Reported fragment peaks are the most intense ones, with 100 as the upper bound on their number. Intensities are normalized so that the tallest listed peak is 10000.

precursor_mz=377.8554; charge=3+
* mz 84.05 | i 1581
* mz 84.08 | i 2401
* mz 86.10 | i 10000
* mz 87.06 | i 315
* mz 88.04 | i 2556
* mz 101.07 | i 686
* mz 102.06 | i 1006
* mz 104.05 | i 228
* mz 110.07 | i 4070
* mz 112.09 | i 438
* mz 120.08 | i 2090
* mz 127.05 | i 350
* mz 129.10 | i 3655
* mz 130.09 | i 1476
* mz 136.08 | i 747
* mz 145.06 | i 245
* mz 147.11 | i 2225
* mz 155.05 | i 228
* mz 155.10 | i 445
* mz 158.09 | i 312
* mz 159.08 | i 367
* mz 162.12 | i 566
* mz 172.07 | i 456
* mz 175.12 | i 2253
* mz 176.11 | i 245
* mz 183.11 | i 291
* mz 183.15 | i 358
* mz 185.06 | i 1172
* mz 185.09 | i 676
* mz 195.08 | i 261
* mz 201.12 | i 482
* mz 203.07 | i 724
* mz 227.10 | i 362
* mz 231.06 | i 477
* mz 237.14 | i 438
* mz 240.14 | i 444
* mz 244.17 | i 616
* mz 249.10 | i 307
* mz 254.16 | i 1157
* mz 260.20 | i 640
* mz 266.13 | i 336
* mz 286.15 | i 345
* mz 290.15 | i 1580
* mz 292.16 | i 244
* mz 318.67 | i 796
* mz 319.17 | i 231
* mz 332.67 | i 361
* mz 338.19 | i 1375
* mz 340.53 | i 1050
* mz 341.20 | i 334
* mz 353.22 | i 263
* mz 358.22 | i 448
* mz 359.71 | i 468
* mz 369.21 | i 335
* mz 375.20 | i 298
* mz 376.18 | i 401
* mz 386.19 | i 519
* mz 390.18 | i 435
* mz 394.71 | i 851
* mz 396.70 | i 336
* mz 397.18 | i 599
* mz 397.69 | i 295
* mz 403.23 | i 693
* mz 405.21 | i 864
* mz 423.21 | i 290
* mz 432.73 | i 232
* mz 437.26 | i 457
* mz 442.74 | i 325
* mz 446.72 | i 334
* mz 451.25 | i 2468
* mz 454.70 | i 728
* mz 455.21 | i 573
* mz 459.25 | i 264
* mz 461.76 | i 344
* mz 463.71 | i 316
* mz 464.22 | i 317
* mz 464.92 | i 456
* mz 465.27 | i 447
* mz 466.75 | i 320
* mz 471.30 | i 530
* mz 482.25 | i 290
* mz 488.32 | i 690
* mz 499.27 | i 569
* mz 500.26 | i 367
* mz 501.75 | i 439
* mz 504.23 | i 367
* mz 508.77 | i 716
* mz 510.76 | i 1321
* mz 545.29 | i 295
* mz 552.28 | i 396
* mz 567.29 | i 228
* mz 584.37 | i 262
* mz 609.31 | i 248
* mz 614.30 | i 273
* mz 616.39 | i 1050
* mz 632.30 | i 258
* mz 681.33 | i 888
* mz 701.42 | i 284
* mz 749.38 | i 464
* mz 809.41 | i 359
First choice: DDLRNDLDR (0.99)
Calculated mass: 1130.5316 Da | Explained intensity: 32% | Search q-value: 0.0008 | From protein: Cytoskeleton-associated protein 4 (CKAP4, Q07065) | Residues: 582-590 | Protein's organism: Homo sapiens | Neutral mass: 1130.544 Da | Specificity: one end was not made by the enzyme | Order not fixed by the main ion series: none
Annotation: {"175.12": "y1 +R", "290.15": "y2 +D", "403.23": "y3 +L", "632.30": "y5 +ND", "394.71": "y6²⁺ +R", "451.25": "y7²⁺ +L", "508.77": "y8²⁺ +D", "231.06": "b2 +DD", "614.30": "b5 +LRN", "158.09": "y1-NH3", "442.74": "y7-NH3²⁺", "482.25": "b4-H2O", "88.04": "a1", "203.07": "a2", "386.19": "RND internal", "499.27": "DLRN internal", "86.10": "immonium L/I", "87.06": "immonium N", "112.09": "immonium R-NH3"}

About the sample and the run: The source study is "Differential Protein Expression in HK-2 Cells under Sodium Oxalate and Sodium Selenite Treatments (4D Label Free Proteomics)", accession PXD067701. Sample: Homo sapiens. Conditions of this sample: strain: HK-2; material: cells. Enzymatic digestion was performed using trypsin. Instrument: Q Exactive; fragmentation: HCD.